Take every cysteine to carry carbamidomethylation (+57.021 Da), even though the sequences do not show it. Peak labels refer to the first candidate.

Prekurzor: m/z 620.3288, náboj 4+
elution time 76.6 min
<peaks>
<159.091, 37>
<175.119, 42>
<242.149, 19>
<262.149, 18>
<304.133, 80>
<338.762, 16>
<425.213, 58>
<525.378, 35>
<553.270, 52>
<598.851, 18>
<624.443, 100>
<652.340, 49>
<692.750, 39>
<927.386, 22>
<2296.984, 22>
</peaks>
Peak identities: 175.119 -> y1 +R; 262.149 -> y2 +S; 425.213 -> y3 +Y; 553.270 -> y4 +Q; 652.340 -> y5 +V; 525.378 -> b5; 624.443 -> b6 +V; 159.091 -> Imm-W
Likeliest peptide: KLGLLVFPYTHQNWEVQYSR
Estimated probability: 0.90
PTMs: none; Precursor mass error: +0.2 ppm; Organism: Bos taurus; Neutral mass: 2477.286 Da; Residues whose order the peaks leave open: K1-L5, F7-E15

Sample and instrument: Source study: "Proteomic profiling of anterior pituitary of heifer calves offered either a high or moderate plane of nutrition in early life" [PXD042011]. Origin (species): Bos taurus. The peptides result from digestion with trypsin. The fragmentation method was HCD, and the measurements were made on Q Exactive HF.